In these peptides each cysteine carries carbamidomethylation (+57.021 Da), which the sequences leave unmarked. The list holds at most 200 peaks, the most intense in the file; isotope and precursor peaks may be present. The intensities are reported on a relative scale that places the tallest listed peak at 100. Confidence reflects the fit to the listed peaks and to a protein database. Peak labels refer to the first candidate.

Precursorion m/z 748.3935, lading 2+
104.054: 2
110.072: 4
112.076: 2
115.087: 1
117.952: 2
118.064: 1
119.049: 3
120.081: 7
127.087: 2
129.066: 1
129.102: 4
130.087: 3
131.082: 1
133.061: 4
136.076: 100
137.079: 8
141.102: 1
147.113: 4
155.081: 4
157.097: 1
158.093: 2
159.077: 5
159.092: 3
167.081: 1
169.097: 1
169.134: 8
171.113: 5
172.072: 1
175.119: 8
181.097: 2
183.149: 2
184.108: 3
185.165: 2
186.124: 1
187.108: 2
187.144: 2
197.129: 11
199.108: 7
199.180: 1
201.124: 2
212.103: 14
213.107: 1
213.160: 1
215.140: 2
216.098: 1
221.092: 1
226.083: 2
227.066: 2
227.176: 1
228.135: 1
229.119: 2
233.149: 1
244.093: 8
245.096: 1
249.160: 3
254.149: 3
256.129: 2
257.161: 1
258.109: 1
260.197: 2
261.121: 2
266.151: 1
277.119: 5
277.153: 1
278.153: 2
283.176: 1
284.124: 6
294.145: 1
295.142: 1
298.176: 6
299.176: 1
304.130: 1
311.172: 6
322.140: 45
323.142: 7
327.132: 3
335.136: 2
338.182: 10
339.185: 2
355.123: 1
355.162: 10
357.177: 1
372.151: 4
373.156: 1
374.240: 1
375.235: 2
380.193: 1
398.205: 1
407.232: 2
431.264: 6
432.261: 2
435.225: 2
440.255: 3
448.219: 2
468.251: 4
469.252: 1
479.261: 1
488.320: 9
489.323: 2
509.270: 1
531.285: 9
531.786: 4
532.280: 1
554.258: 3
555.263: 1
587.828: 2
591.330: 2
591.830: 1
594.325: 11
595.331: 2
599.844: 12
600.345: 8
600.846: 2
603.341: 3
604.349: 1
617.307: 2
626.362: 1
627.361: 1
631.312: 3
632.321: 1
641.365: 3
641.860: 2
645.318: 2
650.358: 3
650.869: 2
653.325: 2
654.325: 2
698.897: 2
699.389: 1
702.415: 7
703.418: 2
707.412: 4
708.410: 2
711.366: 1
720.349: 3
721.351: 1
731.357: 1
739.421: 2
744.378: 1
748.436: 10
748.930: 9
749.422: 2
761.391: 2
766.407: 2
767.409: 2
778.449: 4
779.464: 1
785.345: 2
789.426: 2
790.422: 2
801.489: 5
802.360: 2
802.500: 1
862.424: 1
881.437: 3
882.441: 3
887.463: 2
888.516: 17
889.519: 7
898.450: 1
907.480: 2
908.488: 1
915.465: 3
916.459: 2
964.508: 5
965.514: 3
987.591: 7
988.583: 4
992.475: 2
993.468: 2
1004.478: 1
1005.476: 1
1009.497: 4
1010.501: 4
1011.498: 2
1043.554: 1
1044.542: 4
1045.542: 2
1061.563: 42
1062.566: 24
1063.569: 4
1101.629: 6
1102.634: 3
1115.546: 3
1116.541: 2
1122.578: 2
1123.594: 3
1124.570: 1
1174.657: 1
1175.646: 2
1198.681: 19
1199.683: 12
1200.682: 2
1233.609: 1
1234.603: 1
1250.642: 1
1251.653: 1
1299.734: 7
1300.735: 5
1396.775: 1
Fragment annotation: 147.113 (y(1)) | 260.197 (y(2)) | 374.240 (y(3)) | 431.264 (y(4)) | 594.325 (y(5)) | 707.412 (y(6)) | 778.449 (y(7)) | 964.508 (y(9)) | 1061.563 (y(10)) | 531.285 (y(10)^2+) | 1174.657 (y(11)) | 587.828 (y(11)^2+) | 159.077 (b(2)) | 322.140 (b(3)) | 435.225 (b(4)) | 532.280 (b(5)) | 129.102 (y(1)-18) | 130.087 (y(1)-17) | 1043.554 (y(10)-18) | 1044.542 (y(10)-17) | 304.130 (b(3)-18) | 131.082 (a(2)) | 294.145 (a(3)) | 407.232 (a(4)) | 127.087 (PG-28 internal) | 155.081 (PG internal) | 172.072 (GN internal) | 221.092 (GY internal) | 228.135 (NL internal) | 249.160 (YL-28 internal) | 258.109 (GEA internal) | 277.153 (YL internal) | 284.124 (PGE internal) | 335.136 (YGN internal) | 355.162 (PGEA internal) | 448.219 (IYGN internal) | 631.312 (PGEAIY internal) | 136.076 (imm. Y) | 137.079 (imm. Y iso1) | 323.142 (b(3) iso1) | 531.786 (y(10)^2+ iso1) | 595.331 (y(5) iso1) | 708.410 (y(6) iso1) | 965.514 (y(9) iso1) | 1045.542 (y(10)-17 iso1) | 1062.566 (y(10) iso1) | 1063.569 (y(10) iso2)
Best match: TGYLPGEAIYGNLK - 0.99
Mass error: +0.4 ppm
Cleavages seen: 11 of 13
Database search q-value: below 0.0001
Neutral mass: 1494.772 Da
Likely co-fragmented peptide: DQQLQDLVTDYR, charge 2, m/z 747.37; its peaks: 175.119 (y(1)) | 244.093 (b(2)) | 338.182 (y(2)) | 372.151 (b(3)) | 554.258 (y(4)) | 653.325 (y(5)) | 766.407 (y(6)) | 881.437 (y(7)) | 1009.497 (y(8)) | 1122.578 (y(9)) | 1250.642 (y(10))

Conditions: The digest was prepared with trypsin. Fragmented using HCD.